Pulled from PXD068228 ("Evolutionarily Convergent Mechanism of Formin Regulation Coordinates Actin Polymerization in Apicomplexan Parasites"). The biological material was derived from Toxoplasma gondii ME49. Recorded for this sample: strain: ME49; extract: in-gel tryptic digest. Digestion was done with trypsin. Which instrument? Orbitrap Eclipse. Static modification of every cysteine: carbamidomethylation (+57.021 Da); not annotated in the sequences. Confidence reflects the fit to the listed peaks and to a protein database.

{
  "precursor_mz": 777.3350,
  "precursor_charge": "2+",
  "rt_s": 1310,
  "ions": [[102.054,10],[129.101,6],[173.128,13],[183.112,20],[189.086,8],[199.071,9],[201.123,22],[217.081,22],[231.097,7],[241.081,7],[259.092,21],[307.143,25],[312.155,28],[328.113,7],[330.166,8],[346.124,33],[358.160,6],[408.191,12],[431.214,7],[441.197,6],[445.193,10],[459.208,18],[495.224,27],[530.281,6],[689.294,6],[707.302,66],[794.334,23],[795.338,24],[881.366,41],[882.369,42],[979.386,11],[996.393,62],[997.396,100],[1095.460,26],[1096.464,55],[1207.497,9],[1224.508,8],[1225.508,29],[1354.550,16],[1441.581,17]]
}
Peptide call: LSEEVDSSPDSTCK (secure)
Chemical formula: C61H100N16O29S
Calculated mass: 1552.6563 Da
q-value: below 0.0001
Taxon: Toxoplasma gondii
Peak assignments: 102.054 = immonium E, 129.101 = y1-H2O, 173.128 = a2, 183.112 = b2-H2O, 189.086 = int ST, 199.071 = int SE-H2O, 201.123 = b2, 217.081 = int SE, 231.097 = int EE-CO, 241.081 = int EE-H2O, 259.092 = int EE, 307.143 = y2, 312.155 = b3-H2O, 328.113 = int SEE-H2O, 330.166 = b3, 346.124 = int SEE, 358.160 = int EEV, 408.191 = y3, 431.214 = a4, 441.197 = b4-H2O, 445.193 = int SEEV, 459.208 = b4, 495.224 = y4, 689.294 = y6-H2O, 707.302 = y6, 794.334 = y7, 881.366 = y8, 882.369 = y8 isotope, 996.393 = y9, 1095.460 = y10, 1224.508 = y11